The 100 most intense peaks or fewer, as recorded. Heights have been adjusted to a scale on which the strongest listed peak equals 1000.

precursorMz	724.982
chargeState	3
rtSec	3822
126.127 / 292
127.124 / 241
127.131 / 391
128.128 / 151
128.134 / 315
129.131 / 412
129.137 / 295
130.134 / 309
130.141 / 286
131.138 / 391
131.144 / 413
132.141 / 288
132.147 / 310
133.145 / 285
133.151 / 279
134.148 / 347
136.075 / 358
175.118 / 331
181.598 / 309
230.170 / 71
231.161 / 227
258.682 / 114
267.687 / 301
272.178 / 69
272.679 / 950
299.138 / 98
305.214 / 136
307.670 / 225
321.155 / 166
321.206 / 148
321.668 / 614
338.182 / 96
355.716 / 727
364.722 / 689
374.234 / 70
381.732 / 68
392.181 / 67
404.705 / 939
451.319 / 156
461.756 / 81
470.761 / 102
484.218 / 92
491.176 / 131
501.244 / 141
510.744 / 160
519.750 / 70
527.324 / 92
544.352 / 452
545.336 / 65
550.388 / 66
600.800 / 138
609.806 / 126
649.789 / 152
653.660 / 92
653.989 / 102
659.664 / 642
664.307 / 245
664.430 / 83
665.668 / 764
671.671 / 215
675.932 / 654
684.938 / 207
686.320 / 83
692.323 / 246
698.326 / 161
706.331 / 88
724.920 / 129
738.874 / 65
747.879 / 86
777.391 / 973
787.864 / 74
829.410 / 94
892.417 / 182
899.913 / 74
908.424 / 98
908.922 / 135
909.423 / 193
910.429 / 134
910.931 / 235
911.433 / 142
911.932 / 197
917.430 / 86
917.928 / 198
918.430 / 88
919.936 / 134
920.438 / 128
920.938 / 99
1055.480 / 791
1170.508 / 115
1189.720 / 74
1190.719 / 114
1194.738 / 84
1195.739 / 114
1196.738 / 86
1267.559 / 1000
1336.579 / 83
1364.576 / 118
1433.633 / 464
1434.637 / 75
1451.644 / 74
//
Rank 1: [TMTpro]-RT[Phospho]PS[Phospho]PDYDLYYYR (very high)
Mods: a TMTpro tag on the N-terminus, phosphorylation on T2 and phosphorylation on S4
Elemental formula: C87[13C]7H136N20[15N]2O33P2
Matched intensity: 60%
Protein's organism: Mus musculus
Observed mass: 2171.924 Da
Interpreted peaks: 126.127: reporter ion; 127.124: reporter ion; 127.131: reporter ion; 128.128: reporter ion; 128.134: reporter ion; 129.131: reporter ion; 129.137: reporter ion; 130.134: reporter ion; 130.141: reporter ion; 131.138: reporter ion; 131.144: reporter ion; 132.141: reporter ion; 132.147: reporter ion; 133.145: reporter ion; 133.151: reporter ion; 134.148: reporter ion; 136.075: immonium Y; 175.118: y1; 231.161: b1++; 272.679: b2-H3PO4++; 305.214: intact tag; 321.155: y2-NH3; 321.206: b3-H3PO4++; 321.668: b2++; 338.182: y2; 392.181: internal-YDL; 404.705: b4-H3PO4++; 484.218: y3-NH3; 491.176: internal-PDYD; 501.244: y3; 510.744: b6-H3PO4++; 544.352: b2-H3PO4; 649.789: b8-H3PO4++; 664.307: y4; 692.323: prec-H3PO4+++; 706.331: b9-H3PO4++; 777.391: y5; 787.864: b10-H3PO4++; 892.417: y6; 1055.480: y7; 1170.508: y8; 1267.559: y9; 1336.579: y10-H3PO4; 1433.633: y11-H3PO4; 1434.637: y11-H3PO4 M+1

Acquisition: The sample under study is from Mus musculus. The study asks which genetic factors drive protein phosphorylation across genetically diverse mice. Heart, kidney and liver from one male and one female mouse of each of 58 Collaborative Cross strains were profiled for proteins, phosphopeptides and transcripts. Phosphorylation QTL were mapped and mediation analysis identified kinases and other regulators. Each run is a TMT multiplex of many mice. Sample details: strain: Collaborative Cross strains (mixed in multiplex); material: heart; treatment: fasted 6 hours; extract: Fe-NTA phosphopeptide enrichment; multiplexed samples: male and female mice of 58 Collaborative Cross strains plus pooled reference. Digestion: trypsin. Fragmentation used: HCD.